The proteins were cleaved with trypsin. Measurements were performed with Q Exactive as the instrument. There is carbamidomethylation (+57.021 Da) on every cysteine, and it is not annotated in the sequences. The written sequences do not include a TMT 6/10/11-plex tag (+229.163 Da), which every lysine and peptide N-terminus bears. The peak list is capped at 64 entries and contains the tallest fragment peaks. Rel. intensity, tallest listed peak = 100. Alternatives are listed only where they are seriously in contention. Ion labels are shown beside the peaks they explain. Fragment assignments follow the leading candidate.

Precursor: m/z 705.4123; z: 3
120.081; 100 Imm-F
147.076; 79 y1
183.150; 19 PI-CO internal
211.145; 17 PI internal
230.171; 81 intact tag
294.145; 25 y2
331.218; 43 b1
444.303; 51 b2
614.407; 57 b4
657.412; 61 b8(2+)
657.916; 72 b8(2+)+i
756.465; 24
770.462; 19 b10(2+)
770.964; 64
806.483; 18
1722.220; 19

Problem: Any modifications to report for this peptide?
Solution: No.

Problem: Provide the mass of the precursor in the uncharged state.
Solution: 2113.215 Da, calculated as (m/z − 1.00728) × 3.

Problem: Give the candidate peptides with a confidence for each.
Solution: TIVAINKDPEAPIFQ, 99%

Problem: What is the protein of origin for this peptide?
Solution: Electron transfer flavoprotein subunit alpha (etfa, Q7ZUS9), residues 296 to 310.

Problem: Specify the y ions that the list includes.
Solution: y1 and y2.

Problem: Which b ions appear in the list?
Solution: b1, b2, b4, b8 and b10.

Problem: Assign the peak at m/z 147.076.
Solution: The ion observed at m/z 147.076 is y1. It represents the last residue (Q), charge 1+.